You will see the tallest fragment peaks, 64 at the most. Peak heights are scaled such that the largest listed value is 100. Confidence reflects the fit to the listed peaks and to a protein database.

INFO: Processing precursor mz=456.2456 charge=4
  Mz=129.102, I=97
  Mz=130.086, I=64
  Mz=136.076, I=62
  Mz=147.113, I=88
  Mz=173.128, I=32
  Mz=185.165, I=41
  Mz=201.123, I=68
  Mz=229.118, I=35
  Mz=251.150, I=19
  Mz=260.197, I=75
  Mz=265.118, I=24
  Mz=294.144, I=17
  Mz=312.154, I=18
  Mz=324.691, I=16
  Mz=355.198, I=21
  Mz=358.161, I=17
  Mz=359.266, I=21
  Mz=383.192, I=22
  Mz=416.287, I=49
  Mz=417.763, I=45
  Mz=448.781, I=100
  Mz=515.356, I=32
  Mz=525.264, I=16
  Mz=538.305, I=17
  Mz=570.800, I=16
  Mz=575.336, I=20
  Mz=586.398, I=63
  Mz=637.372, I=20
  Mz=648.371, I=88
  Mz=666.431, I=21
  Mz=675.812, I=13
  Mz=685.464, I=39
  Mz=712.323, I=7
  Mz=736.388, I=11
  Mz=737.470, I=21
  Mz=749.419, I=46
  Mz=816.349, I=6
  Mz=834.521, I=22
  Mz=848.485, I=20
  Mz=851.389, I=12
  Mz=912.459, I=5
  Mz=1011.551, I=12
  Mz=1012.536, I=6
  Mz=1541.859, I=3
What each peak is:
- 129.102: y1-H2O
- 130.086: y1-NH3
- 147.113: y1
- 260.197: y2
- 359.266: y3
- 417.763: y8++
- 666.431: y6
- 675.812: b13++
- 737.470: y7
- 834.521: y8
- 851.389: b8
Candidate peptides:
1. DGELHVAEHPAGHLVLK, probability 99%
PTMs: none
Chemical formula: C81H128N24O24
Precursor mass error: -0.0 ppm
Backbone bonds with an ion: 8 of 16
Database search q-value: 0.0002
From protein: Pumilio homolog 3 (Pum3, Q8BKS9)
Likely also present: VEEYVTPEKFK (3+, m/z 456.91): b2 229.118, b3 358.161, y5 648.371, y6 749.419, y7 848.485, y8 1011.551

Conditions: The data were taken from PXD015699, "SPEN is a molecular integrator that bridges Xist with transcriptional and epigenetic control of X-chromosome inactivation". Sample from Mus musculus. Sample conditions: material: nuclear extract; extract: GFP-trap immunoprecipitate. Proteins were cut into peptides with trypsin. Spectra were acquired by HCD fragmentation; the instrument was Q Exactive HF-X.